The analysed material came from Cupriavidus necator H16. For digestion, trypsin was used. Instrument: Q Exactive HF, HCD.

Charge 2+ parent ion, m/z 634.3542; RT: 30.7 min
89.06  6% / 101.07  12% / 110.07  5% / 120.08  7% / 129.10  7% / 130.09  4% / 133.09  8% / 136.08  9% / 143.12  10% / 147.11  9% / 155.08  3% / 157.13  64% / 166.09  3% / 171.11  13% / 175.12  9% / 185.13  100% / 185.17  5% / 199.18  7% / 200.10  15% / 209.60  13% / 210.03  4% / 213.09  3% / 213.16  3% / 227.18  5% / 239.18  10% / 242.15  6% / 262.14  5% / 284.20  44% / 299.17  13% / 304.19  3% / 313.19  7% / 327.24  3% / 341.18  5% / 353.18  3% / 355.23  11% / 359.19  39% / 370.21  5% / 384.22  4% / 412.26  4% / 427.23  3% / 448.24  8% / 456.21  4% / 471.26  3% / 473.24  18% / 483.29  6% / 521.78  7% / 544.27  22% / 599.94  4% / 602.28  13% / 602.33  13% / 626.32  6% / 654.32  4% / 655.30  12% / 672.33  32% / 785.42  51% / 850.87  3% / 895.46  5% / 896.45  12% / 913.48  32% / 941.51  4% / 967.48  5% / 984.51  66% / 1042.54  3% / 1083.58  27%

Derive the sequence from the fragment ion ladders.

The neutral mass is 1266.694 Da for the 2+ precursor at m/z 634.3542.

In the y series, reading runs from the C-terminus and begins at water plus a proton (19.018):
y1 147.11: +128.09 = K
y2 262.14: +115.03 = D
y3 359.19: +97.05 = P
y4 473.24: +114.05 = N
y5 544.27: +71.03 = A
y6 672.33: +128.06 = Q
y7 785.42: +113.09 = L/I
y8 913.48: +128.06 = Q
y9 984.51: +71.03 = A
y10 1083.58: +99.07 = V
Difference between MH+ and the last y ion: 184.12 = possibly A + L/I (order not shown)

b ladder (N-terminus first), start = proton (1.007):
b2 185.13: +184.12 = possibly A + L/I (order not shown)
b3 284.20: +99.07 = V
b4 355.23: +71.03 = A
b5 483.29: +128.06 = Q

That gives [gap 184.12]VAQLQANPDK; these steps do not settle the rest. L = Leu or Ile.

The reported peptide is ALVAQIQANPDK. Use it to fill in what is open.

184.12: AL, 184.121 by calculation
Peptide mass: 1266.693 Da (calculated).

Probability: 0.99
Fragment annotation: 147.11: y1, 262.14: y2, 359.19: y3, 473.24: y4, 544.27: y5, 672.33: y6, 785.42: y7, 913.48: y8, 984.51: y9, 1083.58: y10, 185.13: b2, 284.20: b3, 355.23: b4, 483.29: b5, 129.10: y1-H2O, 130.09: y1-NH3, 341.18: y3-H2O, 456.21: y4-NH3, 654.32: y6-H2O, 655.30: y6-NH3, 895.46: y8-H2O, 896.45: y8-NH3, 448.24: y8-H2O++, 967.48: y9-NH3, 157.13: a2, 327.24: a4, 143.12: internal VA-CO, 171.11: internal VA, 185.17: internal LV-CO, 200.10: internal AQ, 213.09: internal PD, 213.16: internal LV, 242.15: internal QI, 299.17: internal VAQ, 313.19: internal AQI, 370.21: internal QIQ, 412.26: internal LVAQ, 427.23: internal IQAN, 101.07: imm. Q